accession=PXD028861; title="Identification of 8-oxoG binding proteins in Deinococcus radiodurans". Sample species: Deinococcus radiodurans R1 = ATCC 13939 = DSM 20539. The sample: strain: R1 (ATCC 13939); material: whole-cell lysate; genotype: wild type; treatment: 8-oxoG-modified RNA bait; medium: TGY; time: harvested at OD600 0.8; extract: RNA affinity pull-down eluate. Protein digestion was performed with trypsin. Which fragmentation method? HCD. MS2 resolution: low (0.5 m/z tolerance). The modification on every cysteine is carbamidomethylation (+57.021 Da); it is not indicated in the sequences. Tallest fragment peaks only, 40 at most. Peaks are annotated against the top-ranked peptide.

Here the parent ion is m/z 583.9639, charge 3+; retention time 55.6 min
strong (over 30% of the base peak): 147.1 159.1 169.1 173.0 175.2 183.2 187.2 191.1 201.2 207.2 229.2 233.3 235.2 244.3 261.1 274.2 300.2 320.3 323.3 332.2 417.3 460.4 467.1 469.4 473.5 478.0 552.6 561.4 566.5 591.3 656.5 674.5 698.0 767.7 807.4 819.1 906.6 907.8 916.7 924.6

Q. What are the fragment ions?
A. 175.2 -> y1; 201.2 -> a2; 229.2 -> b2; 274.2 -> y2; 460.4 -> y4; 561.4 -> y5; 591.3 -> y10++; 674.5 -> y6; 819.1 -> y14++; 916.7 -> y8

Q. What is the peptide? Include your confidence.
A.
1. LDQPDHQLELTGEVR [99%]

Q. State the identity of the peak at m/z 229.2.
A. The ion b2 accounts for m/z 229.2: the first 2 residues (LD), charge 1+.

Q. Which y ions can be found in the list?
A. y1, y2, y4, y5, y6, y8, y10 and y14.